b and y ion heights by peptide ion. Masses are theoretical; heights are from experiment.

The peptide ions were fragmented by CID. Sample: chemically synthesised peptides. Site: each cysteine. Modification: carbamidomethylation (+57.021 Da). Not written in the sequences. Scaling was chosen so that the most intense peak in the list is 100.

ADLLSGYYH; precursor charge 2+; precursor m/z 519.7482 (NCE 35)
187.071 2 b2
300.155 27 b3
319.140 3 y2
370.174 1 y6^2+
413.239 37 b4
426.716 14 y7^2+
482.203 15 y3
484.230 2 y8^2+
500.271 22 b5
539.225 38 y4
557.293 3 b6
626.257 100 y5
720.356 8 b7
739.341 40 y6
852.425 11 y7

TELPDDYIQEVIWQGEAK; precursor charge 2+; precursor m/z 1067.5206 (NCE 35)
347.193 1 y3
404.214 8 y4
441.234 3 b4
532.273 8 y5
556.261 2 b5
671.288 4 b6
718.352 43 y6
732.380 5 y12^2+
789.894 3 y13^2+
831.436 35 y7
834.352 9 b7
847.407 3 y14^2+
895.933 100 y15^2+
930.504 19 y8
947.436 18 b8
952.475 55 y16^2+
1016.997 7 y17^2+
1059.547 7 y9
1075.494 3 b9
1187.605 33 y10
1204.537 9 b10
1300.690 18 y11
1303.605 16 b11
1416.689 24 b12
1463.753 12 y12
1578.780 3 y13
1602.769 8 b13
1693.807 2 y14
1730.827 6 b14
1787.849 2 b15
1790.859 8 y15
1916.891 3 b16
1987.928 1 b17

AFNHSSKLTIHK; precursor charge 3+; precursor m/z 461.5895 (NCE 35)
219.113 7 b2
306.197 4 y5^2+
386.690 19 b7^2+
397.256 7 y3
443.233 26 b8^2+
493.756 4 b9^2+
498.303 15 y4
525.806 11 y9^2+
550.298 4 b10^2+
557.247 4 b5
582.828 70 y10^2+
611.388 11 y5
618.828 100 b11^2+
644.279 7 b6
656.362 11 y11^2+
772.374 11 b7

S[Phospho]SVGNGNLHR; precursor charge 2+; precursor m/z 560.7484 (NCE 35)
175.119 26 y1
255.038 9 b2
312.178 19 y2
354.106 6 b3
355.688 11 y6^2+
384.199 13 y7^2+
411.128 7 b4
425.262 16 y3
433.733 100 y8^2+
473.693 14 b9^2+
477.249 22 y9^2+
525.170 27 b5
539.305 80 y4
582.192 5 b6
596.326 13 y5
696.235 7 b7
710.369 18 y6
767.391 59 y7
866.459 8 y8
946.378 29 b9
953.491 1 y9

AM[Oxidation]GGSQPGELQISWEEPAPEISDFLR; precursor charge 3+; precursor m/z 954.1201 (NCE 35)
276.101 2 b3
288.203 1 y2
333.123 2 b4
375.711 1 y6^2+
420.155 2 b5
435.271 6 y3
440.232 4 y7^2+
488.759 31 y8^2+
524.277 5 y9^2+
548.213 34 b6
550.298 8 y4
572.803 50 y10^2+
637.330 36 y5
645.266 8 b7
701.846 8 y12^2+
702.288 4 b8
750.414 18 y6
794.886 30 y13^2+
831.330 29 b9
838.402 31 y14^2+
879.457 24 y7
894.944 7 y15^2+
944.414 9 b10
958.973 5 y16^2+
976.510 58 y8
1015.515 27 y17^2+
1047.547 24 y9
1072.473 25 b11
1080.036 12 y18^2+
1108.547 12 y19^2+
1144.600 100 y10
1157.073 94 y20^2+
1185.557 39 b12
1221.103 6 y21^2+
1264.619 15 y22^2+
1272.589 18 b13
1273.642 66 y11
1293.130 8 y23^2+
1321.640 7 y24^2+
1395.158 7 y25^2+
1402.685 11 y12
1458.668 5 b14
1587.711 10 b15
1588.764 10 y13
1675.796 3 y14
1716.753 16 b16
1884.843 4 b18

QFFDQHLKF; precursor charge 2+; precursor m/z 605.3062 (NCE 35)
276.134 20 b2
294.181 57 y2
336.695 37 y5^2+
394.208 16 y6^2+
402.177 4 b6^2+
407.265 22 y3
423.203 18 b3
458.719 51 b7^2+
467.743 12 y7^2+
522.767 100 b8^2+
538.230 14 b4
541.277 14 y8^2+
544.324 20 y4
666.288 4 b5
672.383 37 y5
787.410 20 y6
803.347 10 b6
916.431 29 b7
934.478 39 y7
1044.526 4 b8

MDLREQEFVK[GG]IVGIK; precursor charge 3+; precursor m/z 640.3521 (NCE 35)
247.075 6 b2
260.197 7 y2
317.218 37 y3
323.155 3 b5^2+
360.159 1 b3
386.258 12 y6^2+
387.184 6 b6^2+
416.287 31 y4
435.792 31 y7^2+
451.705 13 b7^2+
509.326 57 y8^2+
516.260 22 b4
525.240 30 b8^2+
529.371 61 y5
573.848 34 y9^2+
574.774 16 b9^2+
645.302 3 b5
695.843 18 b10^2+
702.398 7 y11^2+
752.385 12 b11^2+
771.509 100 y6
773.361 28 b6
780.449 9 y12^2+
801.919 31 b12^2+
830.430 22 b13^2+
836.991 40 y13^2+
870.577 37 y7
886.972 22 b14^2+
894.504 43 y14^2+
902.404 51 b7
1017.646 19 y8
1049.472 33 b8
1146.688 3 y9
1148.541 55 b9

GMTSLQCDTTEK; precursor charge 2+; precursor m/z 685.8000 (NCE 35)
276.155 7 y2
290.117 9 b3
377.149 13 b4
441.187 16 y7^2+
478.251 20 y4
490.233 27 b5
541.245 7 y9^2+
591.769 96 y10^2+
593.278 24 y5
618.292 20 b6
657.289 24 y11^2+
753.308 76 y6
778.322 7 b7
881.367 100 y7
893.349 9 b8
994.397 33 b9
1081.483 36 y9
1095.445 7 b10
1182.531 9 y10
1224.487 7 b11